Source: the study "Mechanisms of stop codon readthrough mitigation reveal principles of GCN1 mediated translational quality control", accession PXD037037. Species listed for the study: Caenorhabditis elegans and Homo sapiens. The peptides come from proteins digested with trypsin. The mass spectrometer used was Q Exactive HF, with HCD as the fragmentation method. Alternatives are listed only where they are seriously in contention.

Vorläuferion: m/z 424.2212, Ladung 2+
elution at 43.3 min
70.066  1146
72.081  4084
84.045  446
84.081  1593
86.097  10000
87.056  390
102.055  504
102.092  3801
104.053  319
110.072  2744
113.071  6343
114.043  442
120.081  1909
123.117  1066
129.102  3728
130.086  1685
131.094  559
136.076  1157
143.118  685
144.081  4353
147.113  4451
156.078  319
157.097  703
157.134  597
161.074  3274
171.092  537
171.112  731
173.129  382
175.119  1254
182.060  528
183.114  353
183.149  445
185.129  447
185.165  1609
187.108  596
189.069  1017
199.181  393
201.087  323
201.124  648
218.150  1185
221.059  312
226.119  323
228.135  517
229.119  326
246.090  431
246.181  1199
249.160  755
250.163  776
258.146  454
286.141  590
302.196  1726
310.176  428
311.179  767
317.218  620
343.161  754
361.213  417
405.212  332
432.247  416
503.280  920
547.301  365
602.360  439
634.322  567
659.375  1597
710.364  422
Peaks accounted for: [(147.113, "y1 +K"), (218.150, "y2 +A"), (317.218, "y3 +V"), (432.247, "y4 +D"), (503.280, "y5 +A"), (602.360, "y6 +V"), (659.375, "y7 +G"), (189.069, "b2 +GM"), (246.090, "b3 +G"), (129.102, "y1-18"), (130.086, "y1-17"), (201.124, "y2-17"), (161.074, "a2"), (228.135, "int. GVA"), (286.141, "int. VAD"), (343.161, "int. GVAD"), (72.081, "immonium V"), (84.081, "immonium K-17"), (104.053, "immonium M")]
Shortlist:
- GMGVADVAK (high)
Modifications: none; Chemical formula: C35H62N10O12S; Error: +1.1 ppm; Bonds covered: 7 of 8; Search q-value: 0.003; Protein match: HMG box domain-containing protein (hmg-1.1, G5EFV4); Residues: 50-58; Residues whose order the peaks leave open: G1-M2